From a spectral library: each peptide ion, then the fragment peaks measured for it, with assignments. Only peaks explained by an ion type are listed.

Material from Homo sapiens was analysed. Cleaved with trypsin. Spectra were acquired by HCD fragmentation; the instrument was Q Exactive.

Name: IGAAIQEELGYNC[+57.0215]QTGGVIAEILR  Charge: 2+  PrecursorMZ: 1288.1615
101.071 (13) <imm(Q)>
171.112 (18) <b2>
175.119 (45) <y1>
185.128 (14) <int(AI)>
200.102 (23) <int(GAA)>
242.149 (61) <b3>
258.108 (19) <int(QE)>
285.191 (47) <a4>
288.201 (29) <y2>
313.186 (100) <b4>
369.139 (6) <int(QEE-H2O)>
387.150 (18) <int(QEE)>
398.278 (29) <a5>
401.290 (26) <y3>
426.269 (18) <b5>
442.227 (13) <int(AIQE)>
500.236 (17) <int(IQEE)>
530.328 (27) <y4>
554.330 (15) <b6>
601.366 (51) <y5>
714.451 (36) <y6>
794.398 (13) <b8-H2O>
812.407 (25) <b8>
870.539 (7) <y8>
927.563 (40) <y9>
1028.614 (34) <y10>
1156.688 (9) <y11>
1316.689 (22) <y12>
1430.739 (37) <y13>
1593.775 (19) <y14>
1650.818 (59) <y15>
ID confidence: 0.99

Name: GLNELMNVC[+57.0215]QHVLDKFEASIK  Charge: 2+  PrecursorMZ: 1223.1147
110.072 (18) <imm(H)>
129.102 (21) <y1-H2O>
130.086 (18) <y1-NH3>
143.118 (36) <a2>
147.112 (57) <y1>
171.112 (15) <b2>
244.092 (83) <int(NE)>
260.197 (16) <y2>
285.154 (64) <b3>
339.167 (14) <int(LNE-H2O)>
347.226 (68) <y3>
357.176 (53) <int(LNE)>
386.203 (16) <a4>
397.172 (22) <b4-NH3>
414.196 (99) <b4>
418.264 (93) <y4>
499.288 (18) <a5>
510.257 (13) <b5-NH3>
527.280 (49) <b5>
547.308 (43) <y5>
658.323 (33) <b6>
694.375 (54) <y6>
755.337 (14) <b7-NH3>
822.472 (100) <y7>
854.401 (35) <b8-NH3>
871.433 (20) <b8>
894.448 (18) <y15²⁺>
937.491 (38) <y8>
959.975 (19) <y16²⁺>
1016.519 (14) <y17²⁺>
1050.587 (67) <y9>
1138.050 (38) <y19²⁺>
1149.634 (20) <y10>
1214.099 (16) <p-H2O²⁺>
1214.594 (39) <p-NH3²⁺>
1286.691 (60) <y11>
1296.583 (16) <b11>
1395.646 (37) <b12>
1397.727 (16) <y12-NH3>
1574.774 (59) <y13>
1623.749 (19) <b14>
1787.891 (15) <y15>
ID confidence: 0.99